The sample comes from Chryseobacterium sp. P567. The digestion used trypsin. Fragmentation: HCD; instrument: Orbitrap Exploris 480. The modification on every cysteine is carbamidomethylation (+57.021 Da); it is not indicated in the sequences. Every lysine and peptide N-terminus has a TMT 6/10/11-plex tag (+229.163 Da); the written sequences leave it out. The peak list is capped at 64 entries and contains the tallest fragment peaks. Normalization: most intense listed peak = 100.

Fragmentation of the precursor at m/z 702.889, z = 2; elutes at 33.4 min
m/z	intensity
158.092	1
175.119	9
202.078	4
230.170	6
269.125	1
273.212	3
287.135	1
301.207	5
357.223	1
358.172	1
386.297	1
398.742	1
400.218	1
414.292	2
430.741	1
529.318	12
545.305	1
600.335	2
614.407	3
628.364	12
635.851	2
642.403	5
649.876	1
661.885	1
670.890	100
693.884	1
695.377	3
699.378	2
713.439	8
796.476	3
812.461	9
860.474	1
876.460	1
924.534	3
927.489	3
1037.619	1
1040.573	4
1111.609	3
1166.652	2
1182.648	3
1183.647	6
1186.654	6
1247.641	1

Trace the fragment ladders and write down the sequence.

With a charge of 2+, the precursor at m/z 702.889 amounts to 1403.763 Da as a neutral molecule.

y series read C-terminus first; origin at water plus a proton (19.018):
y1 175.119: +156.101 = R
y? 545.305: +370.186 = a stretch that the mass alone does not identify
y? 876.460: +331.155 = a stretch that the mass alone does not identify
Delta (MH+ - last y): 528.31 = possibly L/I + W, after taking off the terminal +229.16

The b ladder begins at 1.007 (a proton) and is read from the N-terminus:
b1 301.207: +300.200 = A with the terminal +229.16
b2 414.292: +113.085 = L/I
b3 529.318: +115.026 = D
b4 642.403: +113.085 = L/I
b5 713.439: +71.036 = A
b6 860.474: +147.035 = M(+15.99)

Together the steps give ALDLAM(ox)[370.186 Da]R, with each open stretch written as its mass. L is written for L/I.

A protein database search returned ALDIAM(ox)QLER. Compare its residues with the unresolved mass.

The gap of 370.186 is QLE, calculated 370.185.
Peptide mass: 1403.765 Da (calculated).

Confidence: 99%
Annotated peaks:
ion	m/z
y1	175.119
y4	545.305
y7	876.460
b1	301.207
b2	414.292
b3	529.318
b4	642.403
b5	713.439
b6	860.474
y1-NH3	158.092
y2-NH3	287.135
y3-NH3	400.218
y6-CH4SO	699.378
y7-CH4SO	812.461
y8-CH4SO	927.489
y9-CH4SO	1040.573
b6-CH4SO	796.476
b7-CH4SO	924.534
b8-CH4SO	1037.619
a1	273.212
a2	386.297
a4	614.407
precursor-CH4SO++	670.890
precursor-H2O++	693.884
tag ion	230.170